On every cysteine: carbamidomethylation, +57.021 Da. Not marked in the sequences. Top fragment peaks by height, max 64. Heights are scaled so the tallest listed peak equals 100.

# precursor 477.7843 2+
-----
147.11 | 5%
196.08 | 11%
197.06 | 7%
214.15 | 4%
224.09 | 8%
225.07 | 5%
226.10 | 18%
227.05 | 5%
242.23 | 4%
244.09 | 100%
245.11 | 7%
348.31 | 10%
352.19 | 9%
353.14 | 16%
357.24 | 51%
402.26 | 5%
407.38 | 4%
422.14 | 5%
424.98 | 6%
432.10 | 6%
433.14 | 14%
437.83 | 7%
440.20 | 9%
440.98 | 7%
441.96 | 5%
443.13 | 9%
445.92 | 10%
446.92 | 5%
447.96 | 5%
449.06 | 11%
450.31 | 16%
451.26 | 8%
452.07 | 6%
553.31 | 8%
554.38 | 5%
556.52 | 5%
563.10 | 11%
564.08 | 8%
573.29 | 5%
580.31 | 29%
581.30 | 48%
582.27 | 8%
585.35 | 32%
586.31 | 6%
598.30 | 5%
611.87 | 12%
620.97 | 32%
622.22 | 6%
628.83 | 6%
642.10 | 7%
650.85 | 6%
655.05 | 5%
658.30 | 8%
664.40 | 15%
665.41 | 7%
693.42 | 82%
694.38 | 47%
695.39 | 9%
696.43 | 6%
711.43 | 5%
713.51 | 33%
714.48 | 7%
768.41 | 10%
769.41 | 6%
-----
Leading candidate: QIQDLIPK
ID confidence: 0.98
Chemical formula: C43H75N11O13
Calculated monoisotopic mass: 953.5546 Da
Bond coverage: 5 of 7
Source protein: Pyrimidine-nucleoside phosphorylase (deoA, Q601A4)
Measured neutral mass: 953.554 Da
Peak identities:
y_1: 147.11
y_2: 244.09
y_3: 357.24
y_5: 585.35
y_6: 713.51
b_2: 242.23
b_5: 598.30
b_6: 711.43
y_2-H2O: 226.10
y_6-H2O^2+: 348.31
b_2-H2O: 224.09
b_3-H2O: 352.19
b_3-NH3: 353.14
b_5-H2O: 580.31
b_5-NH3: 581.30
b_6-H2O: 693.42
a_2: 214.15
b_5-NH3 iso1: 582.27
y_5 iso1: 586.31
b_6-H2O iso1: 694.38
y_6 iso1: 714.48

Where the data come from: Organisms in this study: Mesomycoplasma hyopneumoniae 232 and Mycoplasma feriruminatoris. Experimental condition: strain: 232; material: cells; medium: Hayflick medium without glucose with 0.5% sodium pyruvate; time: 48 h growth. The digestion used trypsin. Recorded with CID fragmentation (instrument: LTQ Orbitrap Velos). The fragment scans are low resolution (about ±0.5 m/z).